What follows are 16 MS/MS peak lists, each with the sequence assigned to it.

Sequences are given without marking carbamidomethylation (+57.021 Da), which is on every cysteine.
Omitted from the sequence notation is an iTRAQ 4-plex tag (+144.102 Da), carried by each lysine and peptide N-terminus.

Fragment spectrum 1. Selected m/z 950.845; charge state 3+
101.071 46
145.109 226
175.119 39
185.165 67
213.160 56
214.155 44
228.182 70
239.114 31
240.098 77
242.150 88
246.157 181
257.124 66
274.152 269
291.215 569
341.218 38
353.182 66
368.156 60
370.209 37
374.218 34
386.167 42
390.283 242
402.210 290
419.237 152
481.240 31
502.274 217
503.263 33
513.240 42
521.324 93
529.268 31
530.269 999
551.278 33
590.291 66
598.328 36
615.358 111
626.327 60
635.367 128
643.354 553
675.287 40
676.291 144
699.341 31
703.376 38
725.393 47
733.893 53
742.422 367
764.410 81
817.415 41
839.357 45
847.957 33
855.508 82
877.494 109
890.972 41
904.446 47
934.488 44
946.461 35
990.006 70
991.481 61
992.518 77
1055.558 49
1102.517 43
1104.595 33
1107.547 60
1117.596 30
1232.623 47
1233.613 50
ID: EQQIVIQSSGGLSKDDIENMVK, 99%
From protein: Stress-70 protein, mitochondrial (Hspa9, P38647)
Species: Mus musculus
Order taken from the database: S9-L12, S13-K14
Peaks accounted for:
m/z 530.269: b3+
m/z 291.215: y1+
m/z 643.354: b4+
m/z 742.422: b5+
m/z 402.210: b2+
m/z 274.152: b1+
m/z 390.283: y2+
m/z 145.109: cleaved tag
m/z 502.274: a3+
m/z 246.157: a1+
m/z 635.367: y4+
m/z 615.358: a4+
m/z 877.494: y6+
m/z 521.324: y3+
m/z 242.150: QI internal
m/z 855.508: b6+
m/z 764.410: y5+
m/z 992.518: y7+
m/z 990.006: y16-NH3++
m/z 185.165: IV-CO internal
m/z 590.291: SKDD internal
m/z 257.124: QQ internal
m/z 1107.547: y8+
m/z 626.327: b4-NH3+
m/z 213.160: IV internal
m/z 733.893: y10++
m/z 725.393: b5-NH3+
m/z 101.071: imm. Q
m/z 214.155: QI-CO internal
m/z 934.488: y15++
m/z 513.240: b3-NH3+
m/z 890.972: y14++
m/z 341.218: QIV internal
m/z 370.209: QQI internal
m/z 374.218: a2+
m/z 1104.595: y18++

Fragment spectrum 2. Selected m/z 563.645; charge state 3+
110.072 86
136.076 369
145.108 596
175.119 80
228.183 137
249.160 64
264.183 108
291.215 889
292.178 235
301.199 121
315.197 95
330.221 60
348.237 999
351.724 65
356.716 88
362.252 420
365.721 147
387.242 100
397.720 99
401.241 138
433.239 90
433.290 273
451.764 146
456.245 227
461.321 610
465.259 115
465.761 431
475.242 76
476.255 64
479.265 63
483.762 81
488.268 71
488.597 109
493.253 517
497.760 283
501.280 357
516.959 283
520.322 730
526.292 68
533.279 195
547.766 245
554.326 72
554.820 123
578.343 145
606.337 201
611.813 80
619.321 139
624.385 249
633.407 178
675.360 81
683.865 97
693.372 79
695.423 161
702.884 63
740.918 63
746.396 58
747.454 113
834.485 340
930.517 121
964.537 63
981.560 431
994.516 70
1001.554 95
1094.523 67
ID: M(+15.99)KETAEAYLGK, 99%
From protein: Endoplasmic reticulum chaperone BiP (Hspa5, P20029)
Species: Mus musculus
Order taken from the database: M1-T4
Peaks accounted for:
m/z 348.237: y2+
m/z 291.215: y1+
m/z 461.321: y3+
m/z 145.108: cleaved tag
m/z 136.076: imm. Y
m/z 497.760: b6++
m/z 624.385: y4+
m/z 533.279: b7++
m/z 695.423: y5+
m/z 930.517: b6-CH4SO+
m/z 397.720: b4++
m/z 1001.554: b7-CH4SO+
m/z 433.239: b5++
m/z 994.516: b6+

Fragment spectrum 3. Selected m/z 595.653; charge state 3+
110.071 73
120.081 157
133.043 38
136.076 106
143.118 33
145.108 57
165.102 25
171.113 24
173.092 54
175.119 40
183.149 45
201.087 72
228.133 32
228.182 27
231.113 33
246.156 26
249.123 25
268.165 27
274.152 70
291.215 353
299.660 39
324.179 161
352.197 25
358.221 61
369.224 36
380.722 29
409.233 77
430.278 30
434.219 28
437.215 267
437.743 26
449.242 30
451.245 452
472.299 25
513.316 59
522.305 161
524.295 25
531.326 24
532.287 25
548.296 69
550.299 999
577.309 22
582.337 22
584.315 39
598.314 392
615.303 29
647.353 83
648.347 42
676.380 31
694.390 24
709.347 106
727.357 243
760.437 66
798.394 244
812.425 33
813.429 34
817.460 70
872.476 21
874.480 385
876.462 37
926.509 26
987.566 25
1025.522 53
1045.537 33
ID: EYLPIGGLAEFCK, 99%
From protein: Aspartate aminotransferase, mitochondrial (Got2, P05202)
Species: Mus musculus
Order taken from the database: none
Peaks accounted for:
m/z 550.299: b3+
m/z 451.245: y2+
m/z 598.314: y3+
m/z 874.480: b7+
m/z 291.215: y1+
m/z 437.215: b2+
m/z 798.394: y5+
m/z 727.357: y4+
m/z 522.305: a3+
m/z 120.081: imm. F
m/z 136.076: imm. Y
m/z 709.347: y4-H2O+
m/z 647.353: b4+
m/z 201.087: AE internal
m/z 274.152: b1+
m/z 817.460: b6+
m/z 760.437: b5+
m/z 145.108: cleaved tag
m/z 173.092: AE-CO internal
m/z 1025.522: y8+
m/z 299.660: y3++
m/z 133.043: imm. C(cam)
m/z 143.118: IG-CO internal
m/z 228.133: IGG internal
m/z 434.219: y2-NH3+
m/z 268.165: PIG internal
m/z 246.156: a1+
m/z 532.287: b3-H2O+
m/z 987.566: b8+
m/z 171.113: IG internal

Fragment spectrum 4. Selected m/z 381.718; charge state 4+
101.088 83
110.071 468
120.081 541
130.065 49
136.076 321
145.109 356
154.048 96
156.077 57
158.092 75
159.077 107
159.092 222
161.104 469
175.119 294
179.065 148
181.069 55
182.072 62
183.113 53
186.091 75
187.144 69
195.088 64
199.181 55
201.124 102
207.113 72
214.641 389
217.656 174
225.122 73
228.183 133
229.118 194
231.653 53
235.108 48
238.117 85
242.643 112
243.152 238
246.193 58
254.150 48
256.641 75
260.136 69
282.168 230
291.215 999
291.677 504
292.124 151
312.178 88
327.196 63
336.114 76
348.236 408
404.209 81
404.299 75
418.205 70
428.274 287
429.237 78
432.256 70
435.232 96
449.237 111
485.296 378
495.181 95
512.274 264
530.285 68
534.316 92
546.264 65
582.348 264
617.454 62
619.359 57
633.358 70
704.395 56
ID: HFTILDAPGHK, 99%
Order taken from the database: I4-D6
Peaks accounted for:
m/z 291.215: y1+
m/z 120.081: imm. F
m/z 291.677: y4++
m/z 110.071: imm. H
m/z 214.641: y2++
m/z 485.296: y3+
m/z 145.109: cleaved tag
m/z 428.274: y2+
m/z 512.274: b3-H2O+
m/z 582.348: y4+
m/z 243.152: y3++
m/z 282.168: b1+
m/z 229.118: LD internal
m/z 201.124: LD-CO internal
m/z 429.237: b2+
m/z 256.641: b3-H2O++
m/z 530.285: b3+
m/z 195.088: GH internal
m/z 327.196: y5++

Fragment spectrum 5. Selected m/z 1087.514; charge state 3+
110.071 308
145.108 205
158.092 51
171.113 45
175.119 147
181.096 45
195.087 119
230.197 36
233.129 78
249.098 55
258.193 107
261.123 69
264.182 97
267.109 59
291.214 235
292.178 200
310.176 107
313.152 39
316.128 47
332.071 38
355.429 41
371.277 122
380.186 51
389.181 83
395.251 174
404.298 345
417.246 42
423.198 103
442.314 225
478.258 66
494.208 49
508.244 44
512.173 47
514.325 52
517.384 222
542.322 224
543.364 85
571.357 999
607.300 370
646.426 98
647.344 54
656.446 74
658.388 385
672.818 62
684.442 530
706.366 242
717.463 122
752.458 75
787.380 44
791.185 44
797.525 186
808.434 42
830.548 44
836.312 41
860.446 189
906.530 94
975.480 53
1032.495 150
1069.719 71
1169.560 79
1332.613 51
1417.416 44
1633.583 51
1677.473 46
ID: FWEVISDEHGIDPTGTYHGDSDLQLER, 98%
Order taken from the database: I5-G10, I11-T16, S21-D22, L23-Q24, L25-E26
Peaks accounted for:
m/z 658.388: y5+
m/z 607.300: b3+
m/z 110.071: imm. H
m/z 706.366: b4+
m/z 145.108: cleaved tag
m/z 292.178: b1+
m/z 860.446: y7+
m/z 1032.495: y9+
m/z 175.119: y1+
m/z 423.198: HGID internal
m/z 264.182: a1+
m/z 1169.560: y10+
m/z 478.258: b2+
m/z 672.818: b10++
m/z 975.480: y8+
m/z 1332.613: y11+
m/z 158.092: y1-NH3+
m/z 508.244: y9-NH3++
m/z 417.246: y3+

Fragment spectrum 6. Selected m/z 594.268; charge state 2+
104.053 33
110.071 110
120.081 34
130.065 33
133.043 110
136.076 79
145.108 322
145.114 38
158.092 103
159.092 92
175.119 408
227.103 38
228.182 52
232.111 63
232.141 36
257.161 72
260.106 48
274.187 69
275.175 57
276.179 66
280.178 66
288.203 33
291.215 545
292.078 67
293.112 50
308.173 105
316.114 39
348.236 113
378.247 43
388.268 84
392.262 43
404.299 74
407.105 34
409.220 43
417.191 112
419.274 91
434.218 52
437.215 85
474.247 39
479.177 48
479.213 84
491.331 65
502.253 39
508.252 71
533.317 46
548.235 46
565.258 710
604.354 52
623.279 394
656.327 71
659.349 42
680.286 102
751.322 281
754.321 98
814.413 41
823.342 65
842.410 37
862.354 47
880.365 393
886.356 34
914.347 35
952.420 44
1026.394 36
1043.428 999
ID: YEADMCVR, 99%
From protein: 1-acyl-sn-glycerol-3-phosphate acyltransferase gamma (Agpat3, Q9D517)
Species: Mus musculus
Order taken from the database: none
Peaks accounted for:
m/z 565.258: y4+
m/z 175.119: y1+
m/z 623.279: b4+
m/z 880.365: y7+
m/z 145.108: cleaved tag
m/z 751.322: y6+
m/z 417.191: y3-NH3+
m/z 133.043: imm. C(cam)
m/z 308.173: b1+
m/z 158.092: y1-NH3+
m/z 680.286: y5+
m/z 754.321: b5+
m/z 437.215: b2+
m/z 136.076: imm. Y
m/z 257.161: y2-NH3+
m/z 508.252: b3+
m/z 274.187: y2+
m/z 292.078: MC internal
m/z 280.178: a1+
m/z 232.111: CV-CO internal
m/z 434.218: y3+
m/z 260.106: CV internal
m/z 862.354: y7-H2O+
m/z 548.235: y4-NH3+
m/z 409.220: a2+
m/z 316.114: EAD internal
m/z 914.347: b6+
m/z 886.356: a6+
m/z 407.105: DMC internal
m/z 104.053: imm. M

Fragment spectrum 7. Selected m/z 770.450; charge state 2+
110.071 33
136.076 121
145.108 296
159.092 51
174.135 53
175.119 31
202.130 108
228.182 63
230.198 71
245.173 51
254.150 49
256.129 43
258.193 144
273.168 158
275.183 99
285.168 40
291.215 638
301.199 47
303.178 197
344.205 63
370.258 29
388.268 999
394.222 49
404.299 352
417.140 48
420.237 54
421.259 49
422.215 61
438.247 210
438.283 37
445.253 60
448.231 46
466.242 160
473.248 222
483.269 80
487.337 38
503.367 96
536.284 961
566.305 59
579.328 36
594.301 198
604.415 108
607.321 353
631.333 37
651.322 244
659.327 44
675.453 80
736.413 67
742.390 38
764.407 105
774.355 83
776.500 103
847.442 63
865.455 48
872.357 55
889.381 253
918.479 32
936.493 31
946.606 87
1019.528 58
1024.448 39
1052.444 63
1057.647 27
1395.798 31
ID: GTYQGLTATVLK, 99%
From protein: Tricarboxylate transport protein, mitochondrial (Slc25a1, Q8JZU2)
Species: Mus musculus
Order taken from the database: none
Peaks accounted for:
m/z 291.215: y1+
m/z 404.299: y2+
m/z 145.108: cleaved tag
m/z 651.322: b5+
m/z 438.247: a3+
m/z 594.301: b4+
m/z 303.178: b2+
m/z 466.242: b3+
m/z 136.076: imm. Y
m/z 202.130: b1+
m/z 604.415: y4+
m/z 764.407: b6+
m/z 776.500: y6+
m/z 275.183: a2+
m/z 503.367: y3+
m/z 946.606: y8+
m/z 675.453: y5+
m/z 736.413: a6+
m/z 847.442: b7-H2O+
m/z 566.305: a4+
m/z 1019.528: b9-H2O+
m/z 174.135: a1+
m/z 865.455: b7+
m/z 448.231: b3-H2O+
m/z 285.168: b2-H2O+
m/z 918.479: b8-H2O+
m/z 936.493: b8+
m/z 1057.647: y9-NH3+

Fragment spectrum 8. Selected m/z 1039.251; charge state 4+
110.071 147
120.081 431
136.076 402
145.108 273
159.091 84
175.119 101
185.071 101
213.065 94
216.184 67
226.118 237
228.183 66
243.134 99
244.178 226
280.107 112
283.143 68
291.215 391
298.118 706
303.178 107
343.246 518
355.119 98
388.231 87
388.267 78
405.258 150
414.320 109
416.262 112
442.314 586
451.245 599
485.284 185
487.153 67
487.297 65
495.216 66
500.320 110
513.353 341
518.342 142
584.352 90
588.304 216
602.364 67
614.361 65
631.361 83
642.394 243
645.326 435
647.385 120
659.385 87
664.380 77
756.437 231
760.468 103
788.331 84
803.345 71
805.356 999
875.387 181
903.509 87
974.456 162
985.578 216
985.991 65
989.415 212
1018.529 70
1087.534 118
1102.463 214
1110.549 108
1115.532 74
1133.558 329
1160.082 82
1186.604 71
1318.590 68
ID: GTISVGVDATDLFDRYDEEYEDVSGSGFPQIEINK, 90%
From protein: DnaJ homolog subfamily C member 11 (Dnajc11, Q5U458)
Species: Mus musculus
Order taken from the database: G1-T2, S4-V5, V7-F28, P29-Q30
Peaks accounted for:
m/z 120.081: imm. F
m/z 136.076: imm. Y
m/z 291.215: y1+
m/z 145.108: cleaved tag
m/z 985.578: y7+
m/z 485.284: b4-H2O+
m/z 405.258: y2+
m/z 518.342: y3+
m/z 647.385: y4+
m/z 416.262: b3+
m/z 303.178: b2+
m/z 760.468: y5+
m/z 584.352: b5-H2O+
m/z 659.385: b6+
m/z 388.231: y2-NH3+
m/z 388.267: a3+
m/z 602.364: b5+

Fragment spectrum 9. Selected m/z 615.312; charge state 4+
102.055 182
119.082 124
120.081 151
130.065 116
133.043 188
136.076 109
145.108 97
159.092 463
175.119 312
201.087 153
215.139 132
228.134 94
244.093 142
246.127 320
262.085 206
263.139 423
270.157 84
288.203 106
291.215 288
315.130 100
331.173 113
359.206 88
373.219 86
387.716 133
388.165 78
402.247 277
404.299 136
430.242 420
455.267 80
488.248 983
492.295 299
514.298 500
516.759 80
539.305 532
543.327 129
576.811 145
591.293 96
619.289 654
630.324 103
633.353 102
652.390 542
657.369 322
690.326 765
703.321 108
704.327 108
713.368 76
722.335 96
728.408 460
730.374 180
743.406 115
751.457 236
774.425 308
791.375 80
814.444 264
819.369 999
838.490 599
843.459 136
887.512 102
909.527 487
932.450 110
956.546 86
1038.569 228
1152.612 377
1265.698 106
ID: VEDMAELTCLNEASVLHNLR, 99%
From protein: Myosin-11 (Myh11, O08638)
Species: Mus musculus
Order taken from the database: V1-E2
Peaks accounted for:
m/z 819.369: b6+
m/z 488.248: b3+
m/z 690.326: b5+
m/z 619.289: b4+
m/z 838.490: y7+
m/z 652.390: y5+
m/z 539.305: y4+
m/z 909.527: y8+
m/z 1152.612: y10+
m/z 175.119: y1+
m/z 402.247: y3+
m/z 751.457: y6+
m/z 1038.569: y9+
m/z 262.085: TC internal
m/z 133.043: imm. C(cam)
m/z 102.055: imm. E
m/z 201.087: AE internal
m/z 576.811: y10++
m/z 244.093: NE internal
m/z 215.139: LT internal
m/z 932.450: b7+
m/z 288.203: y2+
m/z 1265.698: y11+
m/z 633.353: y11++
m/z 315.130: NEA internal
m/z 145.108: cleaved tag
m/z 591.293: a4+
m/z 228.134: LN internal
m/z 373.219: b2+
m/z 270.157: y4++
m/z 455.267: y8++
m/z 791.375: a6+
m/z 388.165: CLN internal
m/z 713.368: y12++

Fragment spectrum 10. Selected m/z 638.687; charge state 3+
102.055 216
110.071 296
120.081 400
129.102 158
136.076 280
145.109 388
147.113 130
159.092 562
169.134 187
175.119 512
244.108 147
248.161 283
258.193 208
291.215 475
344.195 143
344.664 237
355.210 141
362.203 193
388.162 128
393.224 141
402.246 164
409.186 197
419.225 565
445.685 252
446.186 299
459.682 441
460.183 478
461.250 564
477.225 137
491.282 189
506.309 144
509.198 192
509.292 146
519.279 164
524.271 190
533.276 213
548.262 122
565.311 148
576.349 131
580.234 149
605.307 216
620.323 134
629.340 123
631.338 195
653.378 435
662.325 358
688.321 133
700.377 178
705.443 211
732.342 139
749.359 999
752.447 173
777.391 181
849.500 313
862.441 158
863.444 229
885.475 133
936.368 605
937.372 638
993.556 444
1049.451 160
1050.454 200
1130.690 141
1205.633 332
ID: YEKPDGSPVFIAFR, 90%
From protein: CD166 antigen (Alcam, Q61490)
Species: Mus musculus
Order taken from the database: Y1-K3, P4-D5, G6-S7, A12-F13
Peaks accounted for:
m/z 461.250: b5++
m/z 175.119: y1+
m/z 993.556: y9+
m/z 653.378: y5+
m/z 120.081: imm. F
m/z 145.109: cleaved tag
m/z 1205.633: y11+
m/z 849.500: y7+
m/z 136.076: imm. Y
m/z 102.055: imm. E
m/z 533.276: b7++
m/z 631.338: b9++
m/z 524.271: b7-H2O++
m/z 752.447: y6+
m/z 506.309: y4+
m/z 344.195: PVF internal
m/z 355.210: b3++
m/z 393.224: y3+

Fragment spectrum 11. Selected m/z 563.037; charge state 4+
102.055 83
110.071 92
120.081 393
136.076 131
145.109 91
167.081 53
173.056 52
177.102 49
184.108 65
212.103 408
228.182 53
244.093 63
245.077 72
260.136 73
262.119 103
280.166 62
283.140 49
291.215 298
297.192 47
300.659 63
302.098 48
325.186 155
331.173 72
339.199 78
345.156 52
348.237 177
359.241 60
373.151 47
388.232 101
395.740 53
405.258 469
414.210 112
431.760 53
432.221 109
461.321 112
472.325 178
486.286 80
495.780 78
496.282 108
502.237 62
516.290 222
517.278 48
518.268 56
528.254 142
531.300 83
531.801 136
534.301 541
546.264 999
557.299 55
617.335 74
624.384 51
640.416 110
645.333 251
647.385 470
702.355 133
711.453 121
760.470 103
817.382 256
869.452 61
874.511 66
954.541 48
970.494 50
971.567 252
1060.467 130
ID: DATNVGDEGGFAPNILENK, 99%
From protein: Alpha-enolase (Eno1, P17182)
Species: Mus musculus
Order taken from the database: E8-G10, F11-A12
Peaks accounted for:
m/z 546.264: b4+
m/z 534.301: y3+
m/z 647.385: y4+
m/z 405.258: y2+
m/z 212.103: PN internal
m/z 120.081: imm. F
m/z 291.215: y1+
m/z 817.382: b7+
m/z 971.567: y7+
m/z 645.333: b5+
m/z 516.290: y3-H2O+
m/z 325.186: PNI internal
m/z 528.254: b4-H2O+
m/z 702.355: b6+
m/z 1060.467: b10+
m/z 414.210: b3-H2O+
m/z 432.221: b3+
m/z 760.470: y5+
m/z 262.119: GGF internal
m/z 388.232: y2-NH3+
m/z 145.109: cleaved tag
m/z 102.055: imm. E
m/z 486.286: y7++
m/z 617.335: a5+
m/z 260.136: b1+
m/z 331.173: b2+
m/z 245.077: DE internal
m/z 874.511: y6+
m/z 184.108: PN-CO internal
m/z 244.093: EN internal
m/z 518.268: a4+
m/z 173.056: GD internal
m/z 283.140: APN internal
m/z 517.278: y3-NH3+
m/z 302.098: GDE internal
m/z 954.541: y7-NH3+

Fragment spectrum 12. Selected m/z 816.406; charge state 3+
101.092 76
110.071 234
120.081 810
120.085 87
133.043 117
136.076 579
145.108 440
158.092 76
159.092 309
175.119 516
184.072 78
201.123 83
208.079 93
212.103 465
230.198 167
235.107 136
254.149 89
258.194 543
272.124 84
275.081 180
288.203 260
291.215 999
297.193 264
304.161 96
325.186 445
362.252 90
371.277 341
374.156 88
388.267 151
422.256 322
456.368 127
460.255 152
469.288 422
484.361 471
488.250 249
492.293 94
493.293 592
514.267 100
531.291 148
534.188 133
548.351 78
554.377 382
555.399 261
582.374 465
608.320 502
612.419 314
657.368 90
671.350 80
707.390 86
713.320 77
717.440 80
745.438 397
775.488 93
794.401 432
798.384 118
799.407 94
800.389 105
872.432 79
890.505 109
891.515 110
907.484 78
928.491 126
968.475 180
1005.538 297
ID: LLLAGYDDFNCNIWDAMK, 99%
From protein: Guanine nucleotide-binding protein G(I)/G(S)/G(T) subunit beta-2 (Gnb2, P62880)
Species: Mus musculus
Order taken from the database: F9-N12
Peaks accounted for:
m/z 291.215: y1+
m/z 120.081: imm. F
m/z 493.293: y3+
m/z 136.076: imm. Y
m/z 258.194: b1+
m/z 608.320: y4+
m/z 484.361: b3+
m/z 145.108: cleaved tag
m/z 794.401: y5+
m/z 371.277: b2+
m/z 422.256: y2+
m/z 612.419: b5+
m/z 159.092: imm. W
m/z 1005.538: b8+
m/z 555.399: b4+
m/z 275.081: NC internal
m/z 230.198: a1+
m/z 456.368: a3+
m/z 133.043: imm. C(cam)
m/z 891.515: b7+ isotope
m/z 890.505: b7+
m/z 775.488: b6+
m/z 907.484: y6+
m/z 713.320: y10-NH3++

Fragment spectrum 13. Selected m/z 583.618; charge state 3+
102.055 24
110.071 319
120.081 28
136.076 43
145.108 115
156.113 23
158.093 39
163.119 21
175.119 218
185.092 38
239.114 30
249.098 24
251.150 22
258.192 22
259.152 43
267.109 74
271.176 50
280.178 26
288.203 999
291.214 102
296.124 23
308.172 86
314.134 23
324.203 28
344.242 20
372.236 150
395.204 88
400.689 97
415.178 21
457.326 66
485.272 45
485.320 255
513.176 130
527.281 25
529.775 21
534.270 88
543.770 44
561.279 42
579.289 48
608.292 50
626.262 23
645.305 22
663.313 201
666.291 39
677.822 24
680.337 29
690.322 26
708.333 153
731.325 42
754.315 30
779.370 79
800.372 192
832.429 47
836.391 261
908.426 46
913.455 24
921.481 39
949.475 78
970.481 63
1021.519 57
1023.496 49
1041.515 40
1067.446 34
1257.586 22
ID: YSPSEAGLHEMDIR, 99%
From protein: Filamin-A (Flna, Q8BTM8)
Species: Mus musculus
Order taken from the database: M11-D12
Peaks accounted for:
m/z 288.203: y2+
m/z 110.071: imm. H
m/z 836.391: b7+
m/z 175.119: y1+
m/z 663.313: y5+
m/z 800.372: y6+
m/z 708.333: b5+
m/z 513.176: HEMD internal
m/z 145.108: cleaved tag
m/z 400.689: y6++
m/z 534.270: y4+
m/z 395.204: b2+
m/z 308.172: b1+
m/z 779.370: b6+
m/z 949.475: b8+
m/z 267.109: HE internal
m/z 970.481: y8+
m/z 608.292: b10++
m/z 271.176: y2-NH3+
m/z 1023.496: y9-H2O+
m/z 579.289: b4+
m/z 543.770: b9++
m/z 136.076: imm. Y
m/z 731.325: b12++
m/z 561.279: b4-H2O+
m/z 1041.515: y9+
m/z 158.093: y1-NH3+
m/z 921.481: a8+
m/z 185.092: SP internal
m/z 239.114: HE-CO internal
m/z 680.337: a5+
m/z 690.322: b5-H2O+
m/z 280.178: a1+
m/z 913.455: y7+
m/z 677.822: y12++
m/z 102.055: imm. E
m/z 249.098: HE-H2O internal
m/z 296.124: PSE-H2O internal
m/z 314.134: PSE internal
m/z 1257.586: y11+
m/z 251.150: LH internal
m/z 645.305: y5-H2O+

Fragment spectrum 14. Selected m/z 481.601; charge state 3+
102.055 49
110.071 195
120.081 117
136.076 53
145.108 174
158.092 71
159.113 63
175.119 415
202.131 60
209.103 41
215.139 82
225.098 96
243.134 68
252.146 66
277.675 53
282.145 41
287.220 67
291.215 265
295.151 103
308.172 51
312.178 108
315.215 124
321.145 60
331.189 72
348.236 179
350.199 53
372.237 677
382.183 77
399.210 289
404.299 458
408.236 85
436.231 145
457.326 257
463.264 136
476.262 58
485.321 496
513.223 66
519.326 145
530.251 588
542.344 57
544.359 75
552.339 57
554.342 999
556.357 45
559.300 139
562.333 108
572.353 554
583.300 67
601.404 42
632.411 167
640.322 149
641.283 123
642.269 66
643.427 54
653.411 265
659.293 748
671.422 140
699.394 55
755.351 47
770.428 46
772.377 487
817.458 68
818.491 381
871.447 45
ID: GLGISVLEMSHR, 99%
From protein: Phosphoserine aminotransferase (Psat1, Q99K85)
Species: Mus musculus
Order taken from the database: none
Peaks accounted for:
m/z 554.342: b5-H2O+
m/z 659.293: y5+
m/z 372.237: b3+
m/z 530.251: y4+
m/z 572.353: b5+
m/z 485.321: b4+
m/z 772.377: y6+
m/z 175.119: y1+
m/z 399.210: y3+
m/z 653.411: b6-H2O+
m/z 457.326: a4+
m/z 110.071: imm. H
m/z 145.108: cleaved tag
m/z 436.231: y7++
m/z 671.422: b6+
m/z 315.215: b2+
m/z 641.283: y5-H2O+
m/z 312.178: y2+
m/z 295.151: y2-NH3+
m/z 225.098: SH internal
m/z 215.139: LE-CO internal
m/z 382.183: y3-NH3+
m/z 544.359: a5+
m/z 158.092: y1-NH3+
m/z 243.134: LE internal
m/z 287.220: a2+
m/z 513.223: y4-NH3+
m/z 642.269: y5-NH3+
m/z 202.131: b1+
m/z 321.145: y5-H2O++
m/z 643.427: a6+
m/z 102.055: imm. E
m/z 755.351: y6-NH3+
m/z 871.447: y7+

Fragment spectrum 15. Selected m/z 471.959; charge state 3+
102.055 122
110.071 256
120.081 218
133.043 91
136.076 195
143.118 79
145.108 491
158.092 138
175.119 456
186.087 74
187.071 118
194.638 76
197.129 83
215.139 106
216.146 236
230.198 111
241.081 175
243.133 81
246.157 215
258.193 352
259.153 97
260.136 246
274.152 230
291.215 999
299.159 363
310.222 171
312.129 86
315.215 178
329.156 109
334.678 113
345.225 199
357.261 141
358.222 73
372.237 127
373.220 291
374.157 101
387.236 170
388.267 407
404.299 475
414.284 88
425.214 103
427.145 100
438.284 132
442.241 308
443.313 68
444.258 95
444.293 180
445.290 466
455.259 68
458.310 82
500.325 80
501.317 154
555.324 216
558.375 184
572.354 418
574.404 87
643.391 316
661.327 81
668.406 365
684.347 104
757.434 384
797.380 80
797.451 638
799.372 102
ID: IVSGAANVIGPK, 99%
From protein: Protein FAM3A (Fam3a, Q9D8T0)
Species: Mus musculus
Order taken from the database: none
Peaks accounted for:
m/z 291.215: y1+
m/z 145.108: cleaved tag
m/z 445.290: y3+
m/z 572.354: b5+
m/z 388.267: y2+
m/z 757.434: b7+
m/z 258.193: b1+
m/z 643.391: b6+
m/z 558.375: y4+
m/z 444.293: b3+
m/z 501.317: b4+
m/z 357.261: b2+
m/z 230.198: a1+
m/z 194.638: y2++

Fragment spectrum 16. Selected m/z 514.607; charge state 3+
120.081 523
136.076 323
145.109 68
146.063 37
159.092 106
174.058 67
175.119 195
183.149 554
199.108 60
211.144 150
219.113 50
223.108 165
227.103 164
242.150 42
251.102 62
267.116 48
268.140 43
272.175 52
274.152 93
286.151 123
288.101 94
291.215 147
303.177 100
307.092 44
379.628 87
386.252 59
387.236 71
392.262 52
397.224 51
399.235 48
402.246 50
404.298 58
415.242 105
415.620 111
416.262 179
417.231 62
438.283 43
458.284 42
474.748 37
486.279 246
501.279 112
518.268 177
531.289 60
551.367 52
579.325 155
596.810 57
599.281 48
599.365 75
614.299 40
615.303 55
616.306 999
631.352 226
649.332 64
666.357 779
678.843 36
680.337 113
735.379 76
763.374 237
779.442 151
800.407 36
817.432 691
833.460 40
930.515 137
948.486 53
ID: ELNDFISYLQR, 99%
From protein: Protein disulfide-isomerase A3 (Pdia3, P27773)
Species: Mus musculus
Order taken from the database: none
Peaks accounted for:
m/z 616.306: b4+
m/z 666.357: y5+
m/z 120.081: imm. F
m/z 136.076: imm. Y
m/z 763.374: b5+
m/z 175.119: y1+
m/z 416.262: y3+
m/z 223.108: SY-CO internal
m/z 579.325: y4+
m/z 779.442: y6+
m/z 286.151: y2-NH3+
m/z 501.279: b3+
m/z 303.177: y2+
m/z 274.152: b1+
m/z 735.379: a5+
m/z 387.236: b2+
m/z 145.109: cleaved tag
m/z 649.332: y5-NH3+
m/z 251.102: SY internal
m/z 399.235: y3-NH3+
m/z 599.281: b4-NH3+
m/z 242.150: LQ internal

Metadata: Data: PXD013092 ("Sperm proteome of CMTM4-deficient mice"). Taxonomy: Mus musculus. Conditions of this sample: material: sperm; itraq mix: Cmtm4 knockout and wild type. The proteins were cleaved with trypsin. Note that the instrument was Q Exactive.